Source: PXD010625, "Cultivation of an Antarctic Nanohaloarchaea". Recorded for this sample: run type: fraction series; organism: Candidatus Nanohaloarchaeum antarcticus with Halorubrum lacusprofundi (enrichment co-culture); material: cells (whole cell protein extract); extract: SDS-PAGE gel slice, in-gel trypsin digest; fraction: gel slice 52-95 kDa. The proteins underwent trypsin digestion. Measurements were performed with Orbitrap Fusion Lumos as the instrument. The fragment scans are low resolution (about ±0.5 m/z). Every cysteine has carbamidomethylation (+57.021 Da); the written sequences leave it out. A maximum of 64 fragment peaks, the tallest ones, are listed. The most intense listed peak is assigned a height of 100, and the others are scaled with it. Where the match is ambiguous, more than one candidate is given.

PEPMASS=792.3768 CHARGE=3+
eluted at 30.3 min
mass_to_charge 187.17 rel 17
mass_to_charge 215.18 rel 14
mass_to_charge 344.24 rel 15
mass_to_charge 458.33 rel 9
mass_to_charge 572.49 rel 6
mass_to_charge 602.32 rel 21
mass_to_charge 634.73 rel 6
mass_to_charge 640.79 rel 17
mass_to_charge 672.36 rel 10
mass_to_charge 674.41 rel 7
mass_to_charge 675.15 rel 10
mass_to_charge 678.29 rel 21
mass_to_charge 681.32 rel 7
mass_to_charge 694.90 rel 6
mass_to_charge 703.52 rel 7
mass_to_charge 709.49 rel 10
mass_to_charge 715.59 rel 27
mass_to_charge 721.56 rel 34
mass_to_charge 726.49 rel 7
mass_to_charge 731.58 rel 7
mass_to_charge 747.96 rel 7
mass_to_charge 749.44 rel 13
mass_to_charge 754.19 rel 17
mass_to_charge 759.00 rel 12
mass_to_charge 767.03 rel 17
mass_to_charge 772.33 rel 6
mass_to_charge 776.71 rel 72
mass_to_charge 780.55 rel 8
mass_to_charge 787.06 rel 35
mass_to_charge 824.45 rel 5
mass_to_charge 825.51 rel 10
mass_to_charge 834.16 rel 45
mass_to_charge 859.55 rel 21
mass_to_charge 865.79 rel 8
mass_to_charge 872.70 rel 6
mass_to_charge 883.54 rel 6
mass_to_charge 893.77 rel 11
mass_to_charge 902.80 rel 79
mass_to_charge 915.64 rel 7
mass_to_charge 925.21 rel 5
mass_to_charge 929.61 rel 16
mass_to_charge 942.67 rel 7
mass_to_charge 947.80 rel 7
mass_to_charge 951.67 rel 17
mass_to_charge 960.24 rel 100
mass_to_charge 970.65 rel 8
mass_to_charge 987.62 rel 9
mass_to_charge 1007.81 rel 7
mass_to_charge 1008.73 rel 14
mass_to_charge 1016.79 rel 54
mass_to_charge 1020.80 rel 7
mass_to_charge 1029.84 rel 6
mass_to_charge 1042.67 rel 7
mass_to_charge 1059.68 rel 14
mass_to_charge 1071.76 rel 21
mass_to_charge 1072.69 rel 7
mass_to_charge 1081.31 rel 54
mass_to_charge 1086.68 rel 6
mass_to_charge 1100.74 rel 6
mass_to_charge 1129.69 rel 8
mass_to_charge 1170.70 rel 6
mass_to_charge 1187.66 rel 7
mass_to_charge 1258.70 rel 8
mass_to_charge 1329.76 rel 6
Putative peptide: DVEIDHDGFGFRQPSSIYHR - high, 99%
Modifications: none | Theoretical neutral mass: 2374.1091 Da | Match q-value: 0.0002 | Stretches of unproven order: G10-R12, P14-R20
Assigned peaks: [(960.24, "y16++"), (902.80, "y15++"), (776.71, "y13++"), (1081.31, "y18++"), (1016.79, "y17++"), (834.16, "y14++"), (678.29, "y17+++"), (859.55, "y7"), (602.32, "y15+++"), (640.79, "y16+++"), (187.17, "a2"), (754.19, "y19+++"), (344.24, "b3"), (215.18, "b2"), (759.00, "b13++"), (709.49, "b6"), (458.33, "y3-NH3"), (987.62, "y8"), (970.65, "y8-NH3"), (674.41, "y11++"), (747.96, "y12++"), (1329.76, "y11-H2O"), (694.90, "b12++"), (824.45, "b7")]